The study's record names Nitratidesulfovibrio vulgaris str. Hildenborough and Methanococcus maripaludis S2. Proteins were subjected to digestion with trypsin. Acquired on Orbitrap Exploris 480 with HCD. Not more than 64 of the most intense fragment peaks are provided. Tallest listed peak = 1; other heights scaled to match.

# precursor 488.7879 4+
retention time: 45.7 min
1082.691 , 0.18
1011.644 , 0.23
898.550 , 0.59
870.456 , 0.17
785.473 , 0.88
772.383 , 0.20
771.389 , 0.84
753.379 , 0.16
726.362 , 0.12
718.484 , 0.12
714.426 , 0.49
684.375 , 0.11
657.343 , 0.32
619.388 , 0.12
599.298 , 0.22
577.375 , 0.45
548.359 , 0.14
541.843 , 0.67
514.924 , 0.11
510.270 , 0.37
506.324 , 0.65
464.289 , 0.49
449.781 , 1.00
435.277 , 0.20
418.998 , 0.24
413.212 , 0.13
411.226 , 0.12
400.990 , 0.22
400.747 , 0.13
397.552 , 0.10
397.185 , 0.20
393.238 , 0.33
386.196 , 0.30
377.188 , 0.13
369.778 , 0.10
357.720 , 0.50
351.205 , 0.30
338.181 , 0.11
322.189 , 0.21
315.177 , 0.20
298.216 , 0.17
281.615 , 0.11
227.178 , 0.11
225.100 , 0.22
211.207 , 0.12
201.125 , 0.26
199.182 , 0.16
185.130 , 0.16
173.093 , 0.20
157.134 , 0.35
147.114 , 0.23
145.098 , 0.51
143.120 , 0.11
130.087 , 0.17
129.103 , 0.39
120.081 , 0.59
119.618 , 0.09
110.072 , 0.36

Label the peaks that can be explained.
y8^2+ 449.781 | y7 785.473 | b7 771.389 | y10^2+ 541.843 | y9^2+ 506.324 | y8 898.550 | imm(F) 120.081 | a2 145.098 | y6^2+ 357.720 | y4 464.289 | y5 577.375 | y1-18 129.103 | b5 510.270 | imm(H) 110.072 | internal-AI-28 157.134 | y7^2+ 393.238 | b6 657.343 | b7^2+ 386.196 | y3 351.205 | y1 147.114 | y9 1011.644 | internal-SH 225.100 | internal-LAH 322.189 | internal-ILAH 435.277 | b2 173.093 | b4 397.185 | internal-AIL 298.216 | b8 870.456 | y1-17 130.087 | internal-IL-28 199.182 | internal-AI 185.130 | b7-18 753.379 | b7-18^2+ 377.188 | internal-IL 227.178

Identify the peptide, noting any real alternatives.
{"TASHLFNVAILAHIIGFK": 0.99}

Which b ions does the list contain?
b2, b4, b5, b6, b7 and b8.

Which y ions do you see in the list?
y1, y3, y4, y5, y6, y7, y8, y9 and y10.